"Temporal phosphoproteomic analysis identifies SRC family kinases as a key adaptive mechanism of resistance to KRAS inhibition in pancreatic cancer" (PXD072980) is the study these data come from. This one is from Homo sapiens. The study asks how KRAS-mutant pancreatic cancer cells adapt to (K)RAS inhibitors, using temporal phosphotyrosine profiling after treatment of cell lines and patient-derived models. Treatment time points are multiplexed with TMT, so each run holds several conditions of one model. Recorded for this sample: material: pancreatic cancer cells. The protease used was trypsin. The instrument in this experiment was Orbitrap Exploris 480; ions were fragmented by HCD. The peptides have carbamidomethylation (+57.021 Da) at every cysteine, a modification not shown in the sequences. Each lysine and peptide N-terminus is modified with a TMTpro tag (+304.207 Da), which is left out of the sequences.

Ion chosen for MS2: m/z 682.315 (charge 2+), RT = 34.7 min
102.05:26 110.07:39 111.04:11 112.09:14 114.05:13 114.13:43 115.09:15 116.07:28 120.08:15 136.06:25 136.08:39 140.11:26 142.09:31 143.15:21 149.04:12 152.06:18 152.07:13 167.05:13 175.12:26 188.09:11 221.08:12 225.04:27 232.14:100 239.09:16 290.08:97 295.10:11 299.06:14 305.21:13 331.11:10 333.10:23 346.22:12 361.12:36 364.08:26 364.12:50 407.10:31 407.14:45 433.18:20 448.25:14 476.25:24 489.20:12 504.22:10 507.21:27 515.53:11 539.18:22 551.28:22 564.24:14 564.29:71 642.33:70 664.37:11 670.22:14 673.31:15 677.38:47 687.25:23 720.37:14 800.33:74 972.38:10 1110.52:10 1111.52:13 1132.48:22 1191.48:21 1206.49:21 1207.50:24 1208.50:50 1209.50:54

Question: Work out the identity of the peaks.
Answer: 175.12 is y1 | 232.14 is y2 | 687.25 is y5 | 800.33 is y6 | 972.38 is y8 | 564.29 is b3 | 677.38 is b4 | 1132.48 is b7 | 670.22 is y5-NH3 | 673.31 is precursor-H2O²⁺ | 112.09 is R-NH3 immonium | 136.08 is Y immonium | 305.21 is cleaved tag

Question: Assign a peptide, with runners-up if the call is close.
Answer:
1. SGDLPY(+79.97)DGR [confident]

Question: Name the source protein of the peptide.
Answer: Lipolysis-stimulated lipoprotein receptor (LSR, Q86X29), residues 581 to 589.